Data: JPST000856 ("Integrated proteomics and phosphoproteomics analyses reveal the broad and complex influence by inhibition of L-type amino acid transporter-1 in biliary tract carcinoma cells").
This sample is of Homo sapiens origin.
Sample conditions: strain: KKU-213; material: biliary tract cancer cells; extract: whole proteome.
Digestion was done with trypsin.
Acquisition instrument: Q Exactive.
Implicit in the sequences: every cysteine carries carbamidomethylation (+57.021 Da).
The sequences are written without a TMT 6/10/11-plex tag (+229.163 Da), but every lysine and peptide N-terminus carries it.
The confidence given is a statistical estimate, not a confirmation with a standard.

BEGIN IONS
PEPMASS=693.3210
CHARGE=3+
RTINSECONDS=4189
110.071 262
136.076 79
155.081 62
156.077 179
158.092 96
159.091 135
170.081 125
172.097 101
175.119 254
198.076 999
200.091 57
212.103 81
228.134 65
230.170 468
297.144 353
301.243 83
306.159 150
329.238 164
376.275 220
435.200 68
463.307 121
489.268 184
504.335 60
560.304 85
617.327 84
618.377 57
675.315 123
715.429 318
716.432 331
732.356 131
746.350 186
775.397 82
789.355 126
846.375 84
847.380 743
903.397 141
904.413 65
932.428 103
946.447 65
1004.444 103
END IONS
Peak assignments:
- y1 +R, 175.119
- y2 +M, 306.159
- y3 +E, 435.200
- y7, 789.355
- y8 +G, 846.375
- y9 +G, 903.397
- y10 +T, 1004.444
- b1 +V, 329.238
- b2 +C, 489.268
- b3 +A, 560.304
- b4 +G, 617.327
- b5 +D, 732.356
- b6 +D, 847.380
- b7 +V, 946.447
- y1-NH3, 158.092
- a1, 301.243
- int GGP, 212.103
- intact tag, 230.170
Best hit: VCAGDDVQTGGPGAEEMR, probability 99%
PTMs: only the fixed ones
Monoisotopic mass: 2076.9407 Da
Explained intensity: 43%
Bonds covered: 14 of 17
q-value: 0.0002
Organism: Homo sapiens
Precursor neutral mass: 2076.941 Da